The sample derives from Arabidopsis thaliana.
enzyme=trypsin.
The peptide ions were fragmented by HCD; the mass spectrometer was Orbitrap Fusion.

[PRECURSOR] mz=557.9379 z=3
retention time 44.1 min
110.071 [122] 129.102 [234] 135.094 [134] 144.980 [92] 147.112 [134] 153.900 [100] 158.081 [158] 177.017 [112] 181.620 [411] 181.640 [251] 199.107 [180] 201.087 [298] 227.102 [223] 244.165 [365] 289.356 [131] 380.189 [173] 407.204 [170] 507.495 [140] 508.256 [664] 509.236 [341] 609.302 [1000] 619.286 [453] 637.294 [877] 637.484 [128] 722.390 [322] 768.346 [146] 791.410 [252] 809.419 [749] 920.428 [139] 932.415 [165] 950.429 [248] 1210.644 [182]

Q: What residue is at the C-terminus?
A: Arginine, symbol R.

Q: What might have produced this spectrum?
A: EIHEQPESLTTTMR [almost certain]

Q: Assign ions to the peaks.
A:
| m/z | ion |
|---|---|
| 609.302 | y5 |
| 637.294 | b5 |
| 809.419 | y7 |
| 508.256 | y4 |
| 619.286 | b5-18 |
| 509.236 | b4 |
| 722.390 | y6 |
| 791.410 | y7-18 |
| 950.429 | b8 |
| 227.102 | int. PE |
| 199.107 | int. PE-28 |
| 380.189 | b3 |
| 407.204 | y3 |
| 932.415 | b8-18 |
| 110.071 | imm(H) |

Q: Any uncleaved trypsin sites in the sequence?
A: No, none.

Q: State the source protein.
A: Glutamine--fructose-6-phosphate aminotransferase [isomerizing] 1 (GFAT1, Q9LIP9), residues 318 to 331.